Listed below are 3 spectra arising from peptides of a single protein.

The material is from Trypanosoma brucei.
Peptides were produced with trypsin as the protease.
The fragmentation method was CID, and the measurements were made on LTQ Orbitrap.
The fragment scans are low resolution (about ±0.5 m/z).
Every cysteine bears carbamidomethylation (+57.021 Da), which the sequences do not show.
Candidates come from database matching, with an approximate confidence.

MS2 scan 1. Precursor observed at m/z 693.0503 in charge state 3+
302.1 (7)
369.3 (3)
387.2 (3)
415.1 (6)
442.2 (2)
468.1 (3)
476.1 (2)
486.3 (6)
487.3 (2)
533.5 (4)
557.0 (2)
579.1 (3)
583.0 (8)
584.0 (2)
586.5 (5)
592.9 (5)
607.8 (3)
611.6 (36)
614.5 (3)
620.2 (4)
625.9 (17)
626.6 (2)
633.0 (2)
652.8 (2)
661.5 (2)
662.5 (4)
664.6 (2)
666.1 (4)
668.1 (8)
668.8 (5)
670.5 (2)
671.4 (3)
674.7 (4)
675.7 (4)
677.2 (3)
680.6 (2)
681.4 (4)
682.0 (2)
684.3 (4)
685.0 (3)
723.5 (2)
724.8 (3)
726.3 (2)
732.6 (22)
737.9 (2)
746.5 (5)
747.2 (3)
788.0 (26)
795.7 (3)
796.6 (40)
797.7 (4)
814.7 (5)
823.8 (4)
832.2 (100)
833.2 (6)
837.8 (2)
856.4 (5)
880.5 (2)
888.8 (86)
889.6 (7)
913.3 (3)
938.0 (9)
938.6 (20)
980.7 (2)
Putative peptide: SDVLAQELGVDHQVVVGAIK
Confidence in the match: 99%
Alternatives: -
Interpreted peaks:
302.1 (7) "b3"
369.3 (3) "?"
387.2 (3) "?"
415.1 (6) "b4"
442.2 (2) "?"
468.1 (3) "?"
476.1 (2) "?"
486.3 (6) "b5"
487.3 (2) "?"
533.5 (4) "?"
557.0 (2) "?"
579.1 (3) "?"
583.0 (8) "?"
584.0 (2) "?"
586.5 (5) "?"
592.9 (5) "?"
607.8 (3) "?"
611.6 (36) "y12^2"
614.5 (3) "?"
620.2 (4) "?"
625.9 (17) "y18^3"
626.6 (2) "?"
633.0 (2) "?"
652.8 (2) "?"
661.5 (2) "?"
662.5 (4) "?"
664.6 (2) "?"
666.1 (4) "?"
668.1 (8) "y13^2"
668.8 (5) "?"
670.5 (2) "?"
671.4 (3) "?"
674.7 (4) "?"
675.7 (4) "?"
677.2 (3) "?"
680.6 (2) "?"
681.4 (4) "?"
682.0 (2) "?"
684.3 (4) "?"
685.0 (3) "?"
723.5 (2) "?"
724.8 (3) "?"
726.3 (2) "?"
732.6 (22) "y14^2"
737.9 (2) "?"
746.5 (5) "?"
747.2 (3) "?"
788.0 (26) "?"
795.7 (3) "?"
796.6 (40) "y15^2"
797.7 (4) "?"
814.7 (5) "?"
823.8 (4) "?"
832.2 (100) "y16^2"
833.2 (6) "?"
837.8 (2) "?"
856.4 (5) "b8"
880.5 (2) "?"
888.8 (86) "y17^2"
889.6 (7) "?"
913.3 (3) "?"
938.0 (9) "y18^2"
938.6 (20) "?"
980.7 (2) "?"

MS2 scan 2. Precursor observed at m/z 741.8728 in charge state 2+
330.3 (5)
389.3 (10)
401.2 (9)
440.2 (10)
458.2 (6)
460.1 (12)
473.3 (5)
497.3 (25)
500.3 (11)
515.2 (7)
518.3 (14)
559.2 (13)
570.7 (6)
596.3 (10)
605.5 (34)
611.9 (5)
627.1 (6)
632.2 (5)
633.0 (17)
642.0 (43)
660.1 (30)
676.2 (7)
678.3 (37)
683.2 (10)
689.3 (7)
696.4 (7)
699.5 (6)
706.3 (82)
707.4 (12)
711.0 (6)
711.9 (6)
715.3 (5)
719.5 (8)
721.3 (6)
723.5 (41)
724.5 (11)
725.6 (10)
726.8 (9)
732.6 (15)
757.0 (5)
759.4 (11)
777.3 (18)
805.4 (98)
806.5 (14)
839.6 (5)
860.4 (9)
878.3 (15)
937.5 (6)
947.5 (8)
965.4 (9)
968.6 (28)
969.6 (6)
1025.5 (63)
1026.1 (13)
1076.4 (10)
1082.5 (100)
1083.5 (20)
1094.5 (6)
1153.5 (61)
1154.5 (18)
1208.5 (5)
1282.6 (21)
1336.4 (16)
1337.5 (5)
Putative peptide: SLEAGGYVTSEIEK
Confidence in the match: 99%
Alternatives: -
Interpreted peaks:
330.3 (5) "b3"
389.3 (10) "y3"
401.2 (9) "b4"
440.2 (10) "b5-H2O"
458.2 (6) "b5"
460.1 (12) "?"
473.3 (5) "?"
497.3 (25) "b6-H2O"
500.3 (11) "y4-H2O"
515.2 (7) "b6"
518.3 (14) "y4"
559.2 (13) "?"
570.7 (6) "?"
596.3 (10) "?"
605.5 (34) "y5"
611.9 (5) "?"
627.1 (6) "?"
632.2 (5) "?"
633.0 (17) "y12-H2O^2"
642.0 (43) "y12^2"
660.1 (30) "b7-H2O"
676.2 (7) "?"
678.3 (37) "b7"
683.2 (10) "?"
689.3 (7) "?"
696.4 (7) "?"
699.5 (6) "?"
706.3 (82) "y6"
707.4 (12) "y6 isotope"
711.0 (6) "?"
711.9 (6) "?"
715.3 (5) "?"
719.5 (8) "?"
721.3 (6) "?"
723.5 (41) "?"
724.5 (11) "?"
725.6 (10) "?"
726.8 (9) "?"
732.6 (15) "?"
757.0 (5) "?"
759.4 (11) "b8-H2O"
777.3 (18) "b8"
805.4 (98) "y7"
806.5 (14) "y7 isotope"
839.6 (5) "?"
860.4 (9) "b9-H2O"
878.3 (15) "b9"
937.5 (6) "a10"
947.5 (8) "b10-H2O"
965.4 (9) "b10"
968.6 (28) "y8"
969.6 (6) "y8 isotope"
1025.5 (63) "y9"
1026.1 (13) "?"
1076.4 (10) "b11-H2O"
1082.5 (100) "y10"
1083.5 (20) "y10 isotope"
1094.5 (6) "b11"
1153.5 (61) "y11"
1154.5 (18) "y11 isotope"
1208.5 (5) "?"
1282.6 (21) "y12"
1336.4 (16) "b13"
1337.5 (5) "b13 isotope"

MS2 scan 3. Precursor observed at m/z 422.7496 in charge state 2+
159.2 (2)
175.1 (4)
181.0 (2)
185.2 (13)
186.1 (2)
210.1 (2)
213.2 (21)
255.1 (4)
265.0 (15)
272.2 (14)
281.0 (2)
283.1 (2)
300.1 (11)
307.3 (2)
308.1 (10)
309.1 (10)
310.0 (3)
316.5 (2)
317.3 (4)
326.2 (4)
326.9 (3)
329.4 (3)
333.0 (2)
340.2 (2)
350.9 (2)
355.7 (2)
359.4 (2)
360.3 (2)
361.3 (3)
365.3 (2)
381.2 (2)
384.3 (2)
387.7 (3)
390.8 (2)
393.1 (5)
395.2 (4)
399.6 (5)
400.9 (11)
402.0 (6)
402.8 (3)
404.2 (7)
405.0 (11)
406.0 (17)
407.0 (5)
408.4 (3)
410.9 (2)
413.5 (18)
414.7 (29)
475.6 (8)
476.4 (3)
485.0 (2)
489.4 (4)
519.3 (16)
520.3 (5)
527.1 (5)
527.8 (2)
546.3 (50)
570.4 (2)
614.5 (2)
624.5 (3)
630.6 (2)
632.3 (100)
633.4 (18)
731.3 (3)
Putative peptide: LVLSDAAR
Confidence in the match: 98%
Alternatives: -
Interpreted peaks:
159.2 (2) "?"
175.1 (4) "y1"
181.0 (2) "?"
185.2 (13) "a2"
186.1 (2) "?"
210.1 (2) "?"
213.2 (21) "b2"
255.1 (4) "?"
265.0 (15) "?"
272.2 (14) "?"
281.0 (2) "?"
283.1 (2) "?"
300.1 (11) "y3-NH3"
307.3 (2) "?"
308.1 (10) "?"
309.1 (10) "?"
310.0 (3) "?"
316.5 (2) "?"
317.3 (4) "y3"
326.2 (4) "b3"
326.9 (3) "?"
329.4 (3) "?"
333.0 (2) "?"
340.2 (2) "?"
350.9 (2) "?"
355.7 (2) "?"
359.4 (2) "?"
360.3 (2) "?"
361.3 (3) "?"
365.3 (2) "?"
381.2 (2) "?"
384.3 (2) "?"
387.7 (3) "?"
390.8 (2) "?"
393.1 (5) "?"
395.2 (4) "b4-H2O"
399.6 (5) "?"
400.9 (11) "?"
402.0 (6) "?"
402.8 (3) "?"
404.2 (7) "?"
405.0 (11) "?"
406.0 (17) "?"
407.0 (5) "?"
408.4 (3) "?"
410.9 (2) "?"
413.5 (18) "?"
414.7 (29) "?"
475.6 (8) "?"
476.4 (3) "?"
485.0 (2) "?"
489.4 (4) "?"
519.3 (16) "y5"
520.3 (5) "y5 isotope"
527.1 (5) "?"
527.8 (2) "?"
546.3 (50) "?"
570.4 (2) "?"
614.5 (2) "?"
624.5 (3) "?"
630.6 (2) "?"
632.3 (100) "y6"
633.4 (18) "y6 isotope"
731.3 (3) "y7"

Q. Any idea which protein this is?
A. phenylalanine--tRNA ligase (Tb11.01.5710, Q382C5).

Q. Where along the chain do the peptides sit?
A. SDVLAQELGVDHQVVVGAIK (20-39), SLEAGGYVTSEIEK (40-53), LVLSDAAR (138-145).

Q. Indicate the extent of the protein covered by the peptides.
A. 8% (42 of 496 residues).